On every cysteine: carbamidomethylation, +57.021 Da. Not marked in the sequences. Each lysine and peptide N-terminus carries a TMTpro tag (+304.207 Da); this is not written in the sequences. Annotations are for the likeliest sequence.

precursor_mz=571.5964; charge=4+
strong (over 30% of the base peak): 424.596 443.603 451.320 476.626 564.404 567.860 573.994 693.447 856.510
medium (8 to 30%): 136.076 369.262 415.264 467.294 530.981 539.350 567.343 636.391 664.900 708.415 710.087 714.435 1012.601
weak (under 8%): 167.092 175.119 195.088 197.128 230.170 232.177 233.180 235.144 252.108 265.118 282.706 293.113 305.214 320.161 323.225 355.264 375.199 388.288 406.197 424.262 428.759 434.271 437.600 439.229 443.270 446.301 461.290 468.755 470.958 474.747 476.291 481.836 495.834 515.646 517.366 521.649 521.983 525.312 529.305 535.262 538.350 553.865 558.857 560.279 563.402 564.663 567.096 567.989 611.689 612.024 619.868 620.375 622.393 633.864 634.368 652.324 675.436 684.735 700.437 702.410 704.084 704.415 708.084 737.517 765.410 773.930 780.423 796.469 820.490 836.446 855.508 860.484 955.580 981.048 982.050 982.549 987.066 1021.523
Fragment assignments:
- 451.320: y1 +K
- 564.404: y2 +L
- 282.706: y2(2+)
- 693.447: y3 +E
- 856.510: y4 +Y
- 428.759: y4(2+)
- 955.580: y5 +V
- 1012.601: y6 +G
- 773.930: y12(2+)
- 737.517: b1 +K
- 369.262: b1(2+)
- 446.301: b3(2+) +PG
- 495.834: b4(2+) +V
- 539.350: b5(2+) +S
- 567.860: b6(2+) +G
- 636.391: b7(2+) +H
- 424.596: b7(3+)
- 664.900: b8(2+) +G
- 443.603: b8(3+)
- 714.435: b9(2+) +V
- 476.626: b9(3+)
- 530.981: b10(3+) +Y
- 860.484: b11(2+) +E
- 573.994: b11(3+)
- 611.689: b12(3+) +L
- 675.436: y3-H2O
- 558.857: b6-H2O(2+)
- 567.096: p-H2O(4+)
- 567.343: p-NH3(4+)
- 167.092: int. GH-CO
- 195.088: int. GH
- 252.108: int. GHG
- 265.118: int. YE-CO
- 293.113: int. YE
- 320.161: int. GVY
- 406.197: int. YEL
- 535.262: int. PGVSGH
- 136.076: immonium Y
- 305.214: cleaved tag
- 612.024: b12(3+) isotope
Candidate: KPGVSGHGVYELK, 99%
Calculated mass: 2282.3568 Da
Precursor error: -0.2 ppm
Explained intensity: 75%
Backbone bonds with an ion: 11 of 12
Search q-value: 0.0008
Order not shown by the fragments: P2-G3

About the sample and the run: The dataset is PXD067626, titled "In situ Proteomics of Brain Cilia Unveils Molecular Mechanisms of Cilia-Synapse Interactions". Material from Mus musculus was analysed. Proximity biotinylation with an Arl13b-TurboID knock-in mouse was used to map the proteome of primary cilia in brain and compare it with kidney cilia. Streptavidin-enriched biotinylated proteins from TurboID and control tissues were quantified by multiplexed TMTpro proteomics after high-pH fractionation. Sample details: extract: streptavidin-enriched biotinylated proteins; fraction: fraction 9. The proteins underwent trypsin digestion. Fragmented using HCD.